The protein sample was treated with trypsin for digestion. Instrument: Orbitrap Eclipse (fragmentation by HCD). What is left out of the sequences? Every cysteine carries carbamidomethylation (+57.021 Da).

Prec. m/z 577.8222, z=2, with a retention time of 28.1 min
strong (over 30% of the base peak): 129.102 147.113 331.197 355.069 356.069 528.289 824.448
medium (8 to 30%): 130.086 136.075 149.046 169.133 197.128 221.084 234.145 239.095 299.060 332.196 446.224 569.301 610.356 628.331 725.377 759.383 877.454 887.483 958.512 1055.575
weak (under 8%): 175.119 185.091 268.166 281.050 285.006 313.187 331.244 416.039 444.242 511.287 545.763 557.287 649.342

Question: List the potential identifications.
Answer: VPAKDVVDPSK
Confidence: very high
Close rivals: none in contention

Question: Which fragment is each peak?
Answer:
- y1-H2O, 129.102
- y1-NH3, 130.086
- y1, 147.113
- a2, 169.133
- internal PS, 185.091
- b2, 197.128
- y2, 234.145
- b3, 268.166
- y3-H2O, 313.187
- y3, 331.197
- y8++, 444.242
- y4, 446.224
- b5, 511.287
- y10++, 528.289
- b6, 610.356
- y7, 759.383
- b8, 824.448
- y8, 887.483
- y9, 958.512
- y10, 1055.575

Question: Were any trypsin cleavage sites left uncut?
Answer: After K4; 1 in total.

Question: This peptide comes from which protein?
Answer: Filamin, beta (Flnb, G3HFM4), residues 1413 to 1423 (other genes whose proteins hold it: 1).